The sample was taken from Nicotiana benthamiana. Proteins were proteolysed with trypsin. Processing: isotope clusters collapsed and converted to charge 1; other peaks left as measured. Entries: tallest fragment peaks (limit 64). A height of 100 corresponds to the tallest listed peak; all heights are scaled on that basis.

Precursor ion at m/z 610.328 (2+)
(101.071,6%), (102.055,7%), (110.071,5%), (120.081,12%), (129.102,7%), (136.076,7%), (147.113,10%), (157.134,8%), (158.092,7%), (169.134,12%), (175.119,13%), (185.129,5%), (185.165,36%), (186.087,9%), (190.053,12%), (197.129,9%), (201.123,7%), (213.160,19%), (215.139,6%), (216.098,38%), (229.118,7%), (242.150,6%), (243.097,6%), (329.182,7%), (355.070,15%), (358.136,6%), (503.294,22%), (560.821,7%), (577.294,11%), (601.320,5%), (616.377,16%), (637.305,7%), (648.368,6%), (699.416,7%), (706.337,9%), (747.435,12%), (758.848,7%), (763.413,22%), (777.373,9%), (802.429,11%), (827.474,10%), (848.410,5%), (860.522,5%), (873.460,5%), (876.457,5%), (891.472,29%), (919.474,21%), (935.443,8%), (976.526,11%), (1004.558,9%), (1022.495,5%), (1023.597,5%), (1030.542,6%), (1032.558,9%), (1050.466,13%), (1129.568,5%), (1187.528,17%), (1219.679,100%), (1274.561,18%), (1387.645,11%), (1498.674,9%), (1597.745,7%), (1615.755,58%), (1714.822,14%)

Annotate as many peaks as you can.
[(175.119, "y_1 +R"), (503.294, "y_5"), (616.377, "y_6 +I"), (763.413, "y_7 +M[+15.9949]"), (891.472, "y_8 +Q"), (1004.558, "y_9 +I"), (216.098, "b_2 +TN"), (329.182, "b_3 +I"), (158.092, "y_1-NH3"), (699.416, "y_7-CH4SO"), (827.474, "y_8-CH4SO"), (873.460, "y_8-H2O"), (601.320, "precursor-H2O^2"), (242.150, "int IGA"), (101.071, "Q immonium")]

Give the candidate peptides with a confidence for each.
  TNIQM[+15.9949]IGALSR (prob. 0.99)